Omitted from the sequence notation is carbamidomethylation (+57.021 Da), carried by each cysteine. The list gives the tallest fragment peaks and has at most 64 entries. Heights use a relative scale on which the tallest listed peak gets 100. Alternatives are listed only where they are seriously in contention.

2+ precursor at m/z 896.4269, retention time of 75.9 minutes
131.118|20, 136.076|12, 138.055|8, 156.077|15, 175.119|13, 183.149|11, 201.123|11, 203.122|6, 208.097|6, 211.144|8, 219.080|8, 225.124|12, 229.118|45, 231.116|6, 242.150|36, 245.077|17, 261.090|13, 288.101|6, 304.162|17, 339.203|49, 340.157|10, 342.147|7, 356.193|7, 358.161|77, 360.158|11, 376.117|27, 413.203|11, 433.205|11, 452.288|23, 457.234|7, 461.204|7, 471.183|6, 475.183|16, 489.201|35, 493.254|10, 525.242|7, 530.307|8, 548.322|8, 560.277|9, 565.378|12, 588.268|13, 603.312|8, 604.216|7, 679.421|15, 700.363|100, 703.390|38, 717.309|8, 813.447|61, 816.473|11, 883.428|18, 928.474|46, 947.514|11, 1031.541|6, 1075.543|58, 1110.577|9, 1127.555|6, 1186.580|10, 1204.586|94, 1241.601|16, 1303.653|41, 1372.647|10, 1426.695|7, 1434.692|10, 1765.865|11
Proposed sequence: LDEMVEFDLPGLEER
Probability: 0.99
Other candidates: nothing close
Modified residues: none | Formula: C78H122N18O28S | Monoisotopic mass: 1790.8397 Da | Precursor mass error: -0.2 ppm | Explained intensity: 64% | Backbone bonds with an ion: 12 of 14 | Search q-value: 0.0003 | Source protein: AAA+ ATPase domain-containing protein (PSYICH_LOCUS5136, A0A9P0CT69) | Residues: 473-487 | Measured neutral mass: 1790.839 Da | Order taken from the database: L1-D2, G11-L12
Annotated peaks:
131.118|20 ?, 136.076|12 ?, 138.055|8 ?, 156.077|15 ?, 175.119|13 y(1), 183.149|11 internal LP-28, 201.123|11 a(2), 203.122|6 internal MV-28, 208.097|6 ?, 211.144|8 internal LP, 219.080|8 ?, 225.124|12 ?, 229.118|45 b(2), 231.116|6 internal MV, 242.150|36 ?, 245.077|17 internal DE, 261.090|13 internal EM, 288.101|6 ?, 304.162|17 y(2), 339.203|49 ?, 340.157|10 ?, 342.147|7 internal EMV-18, 356.193|7 ?, 358.161|77 b(3), 360.158|11 internal EMV, 376.117|27 internal DEM, 413.203|11 ?, 433.205|11 y(3), 452.288|23 ?, 457.234|7 ?, 461.204|7 a(4), 471.183|6 ?, 475.183|16 internal DEMV, 489.201|35 b(4), 493.254|10 ?, 525.242|7 ?, 530.307|8 ?, 548.322|8 ?, 560.277|9 a(5), 565.378|12 ?, 588.268|13 b(5), 603.312|8 y(5), 604.216|7 ?, 679.421|15 ?, 700.363|100 y(6), 703.390|38 ?, 717.309|8 b(6), 813.447|61 y(7), 816.473|11 ?, 883.428|18 ?, 928.474|46 y(8), 947.514|11 ?, 1031.541|6 ?, 1075.543|58 y(9), 1110.577|9 ?, 1127.555|6 ?, 1186.580|10 y(10)-18, 1204.586|94 y(10), 1241.601|16 ?, 1303.653|41 y(11), 1372.647|10 ?, 1426.695|7 ?, 1434.692|10 y(12), 1765.865|11 ?

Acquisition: Species of origin: Psylliodes chrysocephalus. The sample: material: whole body, adult females (pool of 4). Cleavage enzyme: trypsin. MS instrument: Q Exactive | fragmentation: HCD.